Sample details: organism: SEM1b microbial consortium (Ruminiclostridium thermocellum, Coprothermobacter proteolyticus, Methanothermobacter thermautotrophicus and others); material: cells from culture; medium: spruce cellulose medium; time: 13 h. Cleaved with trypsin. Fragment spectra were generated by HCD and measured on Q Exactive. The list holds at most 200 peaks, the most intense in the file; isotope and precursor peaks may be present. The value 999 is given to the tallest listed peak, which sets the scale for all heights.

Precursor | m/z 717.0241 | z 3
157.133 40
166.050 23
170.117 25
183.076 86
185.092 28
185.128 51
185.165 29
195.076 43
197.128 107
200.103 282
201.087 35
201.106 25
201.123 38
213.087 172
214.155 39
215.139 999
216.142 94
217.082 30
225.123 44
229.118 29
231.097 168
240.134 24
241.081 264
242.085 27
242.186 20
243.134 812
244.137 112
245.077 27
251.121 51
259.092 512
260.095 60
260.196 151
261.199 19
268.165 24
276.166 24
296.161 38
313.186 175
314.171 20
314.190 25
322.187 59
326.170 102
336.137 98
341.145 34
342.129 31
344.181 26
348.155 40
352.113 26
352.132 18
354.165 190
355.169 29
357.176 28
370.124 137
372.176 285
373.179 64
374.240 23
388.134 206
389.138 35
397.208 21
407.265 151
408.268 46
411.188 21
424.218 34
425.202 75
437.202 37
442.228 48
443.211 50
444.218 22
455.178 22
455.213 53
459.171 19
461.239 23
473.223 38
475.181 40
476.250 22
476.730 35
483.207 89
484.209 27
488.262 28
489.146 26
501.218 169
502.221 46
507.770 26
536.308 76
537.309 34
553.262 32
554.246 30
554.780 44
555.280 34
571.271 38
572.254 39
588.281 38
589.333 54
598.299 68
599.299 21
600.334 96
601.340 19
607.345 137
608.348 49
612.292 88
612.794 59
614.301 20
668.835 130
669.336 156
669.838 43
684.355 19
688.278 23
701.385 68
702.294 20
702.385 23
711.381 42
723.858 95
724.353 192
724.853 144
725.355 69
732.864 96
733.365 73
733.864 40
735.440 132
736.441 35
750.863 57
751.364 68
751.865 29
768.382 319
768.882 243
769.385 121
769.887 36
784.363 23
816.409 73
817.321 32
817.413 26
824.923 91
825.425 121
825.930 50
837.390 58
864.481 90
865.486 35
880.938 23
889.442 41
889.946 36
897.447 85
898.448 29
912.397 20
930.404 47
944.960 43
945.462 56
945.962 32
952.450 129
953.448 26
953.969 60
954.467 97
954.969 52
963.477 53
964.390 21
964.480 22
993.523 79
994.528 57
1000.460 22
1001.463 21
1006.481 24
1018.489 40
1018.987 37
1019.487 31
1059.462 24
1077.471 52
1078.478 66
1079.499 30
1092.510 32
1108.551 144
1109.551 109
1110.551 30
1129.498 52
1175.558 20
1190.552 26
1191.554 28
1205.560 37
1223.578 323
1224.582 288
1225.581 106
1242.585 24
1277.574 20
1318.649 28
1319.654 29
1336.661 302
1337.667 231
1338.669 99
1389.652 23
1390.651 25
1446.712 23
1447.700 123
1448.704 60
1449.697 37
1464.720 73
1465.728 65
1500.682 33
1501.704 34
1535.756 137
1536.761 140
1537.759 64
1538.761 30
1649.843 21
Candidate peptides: {"IEEEIAQLDDEEKAEFLK": "99%"}
Modifications: none
Elemental formula: C94H149N21O36
Calculated mass: 2148.0474 Da
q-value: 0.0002
Residues whose order the peaks leave open: L17-K18
Assigned peaks: 157.133 [internal IA-CO]; 183.076 [internal AE-H2O]; 185.128 [internal IA]; 200.103 [internal AQ]; 201.087 [internal AE]; 201.106 [internal AQ M+1]; 201.123 [internal LD-CO]; 215.139 [a2+]; 216.142 [a2+ M+1]; 217.082 [internal DE-CO]; 225.123 [b2-H2O+]; 229.118 [internal LD]; 231.097 [internal EE-CO]; 241.081 [internal EE-H2O]; 242.085 [internal EE-H2O M+1]; 242.186 [y2-H2O+]; 243.134 [b2+]; 244.137 [b2+ M+1]; 245.077 [internal DE]; 259.092 [internal EE]; 260.095 [internal EE M+1]; 260.196 [y2+]; 261.199 [y2+ M+1]; 296.161 [internal EIA-H2O]; 313.186 [internal IAQ]; 314.171 [internal EIA]; 314.190 [internal IAQ M+1]; 344.181 [a3+]; 348.155 [internal AEF]; 354.165 [b3-H2O+]; 355.169 [b3-H2O+ M+1]; 357.176 [internal QLD]; 370.124 [internal EEE-H2O]; 372.176 [b3+]; 373.179 [b3+ M+1]; 388.134 [internal EEE]; 389.138 [internal EEE M+1]; 407.265 [y3+]; 408.268 [y3+ M+1]; 442.228 [internal EIAQ]; 443.211 [internal EEIA]; 444.218 [internal EEIA M+1]; 461.239 [internal AEFL]; 473.223 [a4+]; 476.250 [internal KAEF]; 483.207 [b4-H2O+]; 484.209 [b4-H2O+ M+1]; 488.262 [y8-H2O++]; 489.146 [internal DDEE]; 501.218 [b4+]; 502.221 [b4+ M+1]; 536.308 [y4+]; 537.309 [y4+ M+1]; 554.780 [y9++]; 555.280 [y9++ M+1]; 589.333 [y5-H2O+]; 607.345 [y5+]; 608.348 [y5+ M+1]; 612.292 [y10++]; 612.794 [y10++ M+1]; 614.301 [b5+]; 668.835 [y11++]; 669.336 [y11++ M+1]; 669.838 [y11++ M+2]; 723.858 [y12-H2O++]; 724.353 [y12-NH3++]; 724.853 [y12-NH3++ M+1]; 725.355 [y12-NH3++ M+2]; 732.864 [y12++]; 733.365 [y12++ M+1]; 733.864 [y12++ M+2]; 735.440 [y6+]; 736.441 [y6+ M+1]; 768.382 [y13++]; 768.882 [y13++ M+1]; 769.385 [y13++ M+2]; 769.887 [y13++ M+3]; 816.409 [y14-NH3++]; 824.923 [y14++]; 825.425 [y14++ M+1]; 825.930 [y14++ M+2]; 864.481 [y7+]; 865.486 [y7+ M+1]; 880.938 [y15-NH3++]; 889.442 [y15++]; 889.946 [y15++ M+1]; 944.960 [y16-H2O++]; 945.462 [y16-NH3++]; 945.962 [y16-NH3++ M+1]; 953.969 [y16++]; 954.467 [y16++ M+1]; 954.969 [y16++ M+2]; 993.523 [y8+]; 994.528 [y8+ M+1]; 1018.489 [y17++]; 1018.987 [y17++ M+1]; 1019.487 [y17++ M+2]; 1108.551 [y9+]; 1109.551 [y9+ M+1]; 1110.551 [y9+ M+2]; 1205.560 [y10-H2O+]; 1223.578 [y10+]; 1224.582 [y10+ M+1]; 1225.581 [y10+ M+2]; 1318.649 [y11-H2O+]; 1319.654 [y11-H2O+ M+1]; 1336.661 [y11+]; 1337.667 [y11+ M+1]; 1338.669 [y11+ M+2]; 1446.712 [y12-H2O+]; 1447.700 [y12-NH3+]; 1448.704 [y12-NH3+ M+1]; 1449.697 [y12-NH3+ M+2]; 1464.720 [y12+]; 1465.728 [y12+ M+1]; 1535.756 [y13+]; 1536.761 [y13+ M+1]; 1537.759 [y13+ M+2]; 1538.761 [y13+ M+3]